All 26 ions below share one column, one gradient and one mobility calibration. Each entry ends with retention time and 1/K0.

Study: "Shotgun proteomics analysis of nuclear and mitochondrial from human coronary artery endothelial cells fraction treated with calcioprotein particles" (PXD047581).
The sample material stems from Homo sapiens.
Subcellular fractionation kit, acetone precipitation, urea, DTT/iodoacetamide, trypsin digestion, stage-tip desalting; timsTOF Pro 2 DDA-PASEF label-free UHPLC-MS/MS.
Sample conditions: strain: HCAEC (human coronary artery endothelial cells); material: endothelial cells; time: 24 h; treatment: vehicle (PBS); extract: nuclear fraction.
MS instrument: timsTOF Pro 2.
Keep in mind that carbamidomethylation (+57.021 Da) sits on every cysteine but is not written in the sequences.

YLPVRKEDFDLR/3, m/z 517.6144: 21.6 min, 1/K0 0.798
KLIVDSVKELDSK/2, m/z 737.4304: 19.6 min, 1/K0 1.043
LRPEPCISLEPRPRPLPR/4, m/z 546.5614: 21.9 min, 1/K0 0.898
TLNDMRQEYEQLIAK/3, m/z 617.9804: 33.6 min, 1/K0 0.818
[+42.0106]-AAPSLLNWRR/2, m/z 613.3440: 35.0 min, 1/K0 0.947
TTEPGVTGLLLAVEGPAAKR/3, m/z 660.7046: 42.2 min, 1/K0 0.977
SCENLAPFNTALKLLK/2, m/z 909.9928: 43.5 min, 1/K0 1.171
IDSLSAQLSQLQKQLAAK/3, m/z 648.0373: 42.1 min, 1/K0 0.863
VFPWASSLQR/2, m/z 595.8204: 33.8 min, 1/K0 0.910
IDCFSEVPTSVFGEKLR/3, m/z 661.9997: 39.2 min, 1/K0 0.926
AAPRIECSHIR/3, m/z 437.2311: 8.5 min, 1/K0 0.743
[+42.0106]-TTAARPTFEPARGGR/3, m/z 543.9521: 13.5 min, 1/K0 0.871
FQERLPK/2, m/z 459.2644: 10.0 min, 1/K0 0.849
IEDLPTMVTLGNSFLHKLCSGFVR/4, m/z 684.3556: 51.5 min, 1/K0 0.916
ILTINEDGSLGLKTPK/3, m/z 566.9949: 29.6 min, 1/K0 0.892
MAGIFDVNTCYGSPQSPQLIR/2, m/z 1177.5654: 43.3 min, 1/K0 1.248
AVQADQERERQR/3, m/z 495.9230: 6.5 min, 1/K0 0.754
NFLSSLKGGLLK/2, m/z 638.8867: 35.8 min, 1/K0 0.976
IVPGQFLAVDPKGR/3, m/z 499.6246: 28.9 min, 1/K0 0.840
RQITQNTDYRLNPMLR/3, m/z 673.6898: 20.3 min, 1/K0 0.930
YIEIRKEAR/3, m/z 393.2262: 8.1 min, 1/K0 0.695
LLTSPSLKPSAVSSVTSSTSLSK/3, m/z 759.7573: 30.3 min, 1/K0 1.053
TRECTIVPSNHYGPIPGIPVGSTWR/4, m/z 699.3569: 36.9 min, 1/K0 0.974
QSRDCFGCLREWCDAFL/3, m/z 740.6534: 44.3 min, 1/K0 0.881
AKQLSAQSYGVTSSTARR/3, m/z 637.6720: 9.7 min, 1/K0 0.909
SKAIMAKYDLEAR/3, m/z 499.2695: 13.8 min, 1/K0 0.829